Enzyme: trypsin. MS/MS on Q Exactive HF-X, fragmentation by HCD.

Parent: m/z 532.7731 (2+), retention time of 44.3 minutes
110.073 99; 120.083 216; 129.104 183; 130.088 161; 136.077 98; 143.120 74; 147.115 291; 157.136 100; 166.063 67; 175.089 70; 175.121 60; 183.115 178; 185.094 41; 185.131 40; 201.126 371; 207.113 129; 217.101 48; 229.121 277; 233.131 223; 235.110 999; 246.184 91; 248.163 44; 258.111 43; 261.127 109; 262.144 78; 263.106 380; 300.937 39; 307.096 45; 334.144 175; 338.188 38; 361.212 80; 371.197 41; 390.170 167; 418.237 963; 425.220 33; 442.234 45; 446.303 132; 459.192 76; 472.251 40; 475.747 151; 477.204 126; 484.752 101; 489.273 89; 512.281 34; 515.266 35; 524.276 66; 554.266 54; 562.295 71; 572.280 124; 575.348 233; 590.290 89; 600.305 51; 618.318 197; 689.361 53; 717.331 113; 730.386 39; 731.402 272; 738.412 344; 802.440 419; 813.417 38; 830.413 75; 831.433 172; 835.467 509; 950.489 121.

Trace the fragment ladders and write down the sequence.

Given a precursor m/z of 532.7731 and a charge of 2+, the neutral mass equals 1063.532 Da.

From a start of water plus a proton (19.018), the y ions read from the C-terminal end:
y1 147.115: +128.097 = K
y2 262.144: +115.029 = D
y3 361.212: +99.068 = V
y4 489.273: +128.061 = Q
y5 618.318: +129.045 = E
y6 731.402: +113.084 = L/I
y7 802.440: +71.038 = A
Last y ion to whole peptide (MH+): 262.10 = perhaps D + F, or M + M (order unknown)

Here is the b series, read from the N-terminus and starting from a proton (1.007):
b2 263.106: +262.099 = perhaps D + F, or M + M (order unknown)
b3 334.144: +71.038 = A

Combined: [262.099 Da]ALEQVDK. These steps give only the mass of each gap. Any L could be I.

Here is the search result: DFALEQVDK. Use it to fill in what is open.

DF accounts for the 262.099 gap (calc. 262.095).
Total: 1063.519 Da calculated, 1063.532 Da from the precursor.

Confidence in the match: 0.99
Identified fragments: a2 235.110, y7 802.440, b2 263.106, y1 147.115, y6 731.402, immonium F 120.083, y5 618.318, y1-H2O 129.104, b3 334.144, y1-NH3 130.088, y4 489.273, y3 361.212, y2 262.144, y5-H2O 600.305, internal ALEQ 442.234, internal LEQ 371.197
Probably co-isolated: IDPYESIVK (2+), giving b2 229.121, y2 246.184, y4 446.303, y5 575.348, y6 738.412, y7 835.467, y8 950.489